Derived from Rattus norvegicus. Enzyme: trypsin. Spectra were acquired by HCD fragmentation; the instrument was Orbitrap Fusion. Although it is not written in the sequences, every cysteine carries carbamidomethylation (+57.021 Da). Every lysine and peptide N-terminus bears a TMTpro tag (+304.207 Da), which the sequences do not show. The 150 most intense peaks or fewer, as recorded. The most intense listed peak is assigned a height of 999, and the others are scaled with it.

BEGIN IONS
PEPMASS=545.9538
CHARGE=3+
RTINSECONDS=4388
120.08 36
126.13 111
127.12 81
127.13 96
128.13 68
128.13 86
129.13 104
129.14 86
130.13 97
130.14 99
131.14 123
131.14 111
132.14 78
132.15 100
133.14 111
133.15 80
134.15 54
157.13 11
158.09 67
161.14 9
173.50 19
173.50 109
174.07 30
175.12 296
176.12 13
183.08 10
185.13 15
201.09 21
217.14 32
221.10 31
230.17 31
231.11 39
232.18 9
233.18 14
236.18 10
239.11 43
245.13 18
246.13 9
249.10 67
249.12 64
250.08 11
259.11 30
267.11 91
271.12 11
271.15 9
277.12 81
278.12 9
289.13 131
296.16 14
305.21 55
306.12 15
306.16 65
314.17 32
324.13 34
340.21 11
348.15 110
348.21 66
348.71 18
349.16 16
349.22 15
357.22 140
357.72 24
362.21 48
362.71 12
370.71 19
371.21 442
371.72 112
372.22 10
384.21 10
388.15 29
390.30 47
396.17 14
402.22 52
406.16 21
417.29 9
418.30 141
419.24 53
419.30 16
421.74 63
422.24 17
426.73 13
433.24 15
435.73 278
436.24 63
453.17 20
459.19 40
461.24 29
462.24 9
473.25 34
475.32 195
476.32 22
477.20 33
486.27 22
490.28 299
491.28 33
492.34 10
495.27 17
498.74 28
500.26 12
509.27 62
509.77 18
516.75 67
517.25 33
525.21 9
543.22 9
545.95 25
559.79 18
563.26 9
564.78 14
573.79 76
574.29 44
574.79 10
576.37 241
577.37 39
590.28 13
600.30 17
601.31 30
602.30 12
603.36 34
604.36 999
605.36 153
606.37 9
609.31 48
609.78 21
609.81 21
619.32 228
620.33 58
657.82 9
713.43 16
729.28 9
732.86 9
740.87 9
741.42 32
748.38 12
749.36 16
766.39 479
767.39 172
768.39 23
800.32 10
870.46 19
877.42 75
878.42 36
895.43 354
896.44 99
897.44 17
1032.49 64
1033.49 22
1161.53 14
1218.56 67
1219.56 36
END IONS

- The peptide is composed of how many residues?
  11 residues.

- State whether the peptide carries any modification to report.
  Negative.

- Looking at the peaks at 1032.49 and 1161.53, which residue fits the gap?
  The peaks are 129.04 apart, matching glutamate (E) with residue mass 129.04.

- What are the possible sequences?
  LGEHEFEALMR
ID confidence: 99%

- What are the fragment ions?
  [(120.08, "immonium F"), (126.13, "reporter ion"), (127.12, "reporter ion"), (127.13, "reporter ion"), (128.13, "reporter ion"), (128.13, "reporter ion"), (129.13, "reporter ion"), (129.14, "reporter ion"), (130.13, "reporter ion"), (130.14, "reporter ion"), (131.14, "reporter ion"), (131.14, "reporter ion"), (132.14, "reporter ion"), (132.15, "reporter ion"), (133.14, "reporter ion"), (133.15, "reporter ion"), (134.15, "reporter ion"), (157.13, "int(AL-28)"), (158.09, "y1-17"), (175.12, "y1"), (176.12, "y1 iso1"), (183.08, "int(EA-18)"), (185.13, "int(AL)"), (201.09, "int(EA)"), (217.14, "int(LM-28)"), (239.11, "int(EH-28)"), (245.13, "int(LM)"), (249.10, "int(EH-18)"), (249.12, "int(EF-28)"), (259.11, "int(EF-18)"), (267.11, "int(EH)"), (277.12, "int(EF)"), (278.12, "int(EF) iso1"), (289.13, "y2-17"), (296.16, "int(EAL-18)"), (305.21, "whole tag"), (306.12, "int(GEH-18)"), (306.16, "y2"), (314.17, "int(EAL)"), (324.13, "int(GEH)"), (348.15, "int(FEA)"), (349.16, "int(FEA) iso1"), (362.21, "b4-18^2"), (362.71, "b4-18^2 iso1"), (371.21, "b4^2"), (371.72, "b4^2 iso1"), (372.22, "b4^2 iso2"), (388.15, "int(EFE-18)"), (390.30, "a1"), (402.22, "y3-17"), (406.16, "int(EFE)"), (418.30, "b1"), (419.24, "y3"), (419.30, "b1 iso1"), (426.73, "b5-18^2"), (435.73, "b5^2"), (436.24, "b5^2 iso1"), (453.17, "int(GEHE)"), (461.24, "int(FEAL)"), (462.24, "int(FEAL) iso1"), (473.25, "y4-17"), (475.32, "b2"), (476.32, "b2 iso1"), (477.20, "int(EFEA)"), (490.28, "y4"), (491.28, "y4 iso1"), (500.26, "b6-18^2"), (509.27, "b6^2"), (509.77, "b6^2 iso1"), (516.75, "y8^2"), (517.25, "y8^2 iso1"), (543.22, "int(EHEF)"), (545.95, "prec^3"), (564.78, "b7-18^2"), (573.79, "b7^2"), (574.29, "b7^2 iso1"), (574.79, "b7^2 iso2"), (576.37, "a3"), (577.37, "a3 iso1"), (600.30, "b8-18^2"), (601.31, "y5-18"), (602.30, "y5-17"), (604.36, "b3"), (605.36, "b3 iso1"), (606.37, "b3 iso2"), (609.31, "b8^2"), (609.78, "y10^2"), (609.81, "b8^2 iso1"), (619.32, "y5"), (620.33, "y5 iso1"), (713.43, "a4"), (741.42, "b4"), (748.38, "y6-18"), (749.36, "y6-17"), (766.39, "y6"), (767.39, "y6 iso1"), (768.39, "y6 iso2"), (870.46, "b5"), (877.42, "y7-18"), (878.42, "y7-18 iso1"), (895.43, "y7"), (896.44, "y7 iso1"), (897.44, "y7 iso2"), (1032.49, "y8"), (1033.49, "y8 iso1"), (1161.53, "y9"), (1218.56, "y10"), (1219.56, "y10 iso1")]

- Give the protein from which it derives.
  Beta-adducin (Add2, Q05764), residues 360 to 370.